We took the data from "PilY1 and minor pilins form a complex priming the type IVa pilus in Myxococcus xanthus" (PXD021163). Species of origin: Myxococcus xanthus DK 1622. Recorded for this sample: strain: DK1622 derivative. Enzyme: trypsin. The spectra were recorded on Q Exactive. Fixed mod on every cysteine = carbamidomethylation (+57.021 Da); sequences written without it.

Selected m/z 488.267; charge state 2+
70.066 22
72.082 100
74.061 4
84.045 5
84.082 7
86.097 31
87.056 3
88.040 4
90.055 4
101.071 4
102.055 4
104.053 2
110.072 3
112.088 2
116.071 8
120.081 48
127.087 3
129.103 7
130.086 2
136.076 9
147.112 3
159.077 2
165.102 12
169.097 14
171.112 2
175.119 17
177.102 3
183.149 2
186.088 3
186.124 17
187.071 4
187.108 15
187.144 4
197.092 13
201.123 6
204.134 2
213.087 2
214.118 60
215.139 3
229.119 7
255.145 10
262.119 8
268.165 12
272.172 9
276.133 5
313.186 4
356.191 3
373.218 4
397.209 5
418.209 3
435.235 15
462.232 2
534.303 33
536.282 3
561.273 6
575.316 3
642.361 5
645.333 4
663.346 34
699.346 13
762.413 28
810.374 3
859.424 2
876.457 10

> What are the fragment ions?
immonium P = 70.066; immonium V = 72.082; immonium E-H2O = 84.045; immonium N = 87.056; immonium E = 102.055; immonium R-NH3 = 112.088; immonium Y = 136.076; y1 = 175.119; a2 = 186.124; b2-NH3 = 197.092; internal-VE-CO = 201.123; b2 = 214.118; internal-VE = 229.119; y2-NH3 = 255.145; y2 = 272.172; b3 = 313.186; y3-NH3 = 418.209; y3 = 435.235; y4 = 534.303; y5-H2O = 645.333; y5 = 663.346; y6 = 762.413; y7-NH3 = 859.424; y7 = 876.457

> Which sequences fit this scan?
VNVEVYPR (firm)

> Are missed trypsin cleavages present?
No site was missed.

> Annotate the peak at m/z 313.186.
The signal at m/z 313.186 is annotated b3: the first 3 residues (VNV), charge 1+.

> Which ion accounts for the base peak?
At m/z 72.082: immonium V, corresponding to the immonium ion of valine.

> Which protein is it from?
Signal peptide peptidase SppA (BHS09_37460, A0AAE6KW46), residues 521 to 528; number of other genes with the same peptide: 1.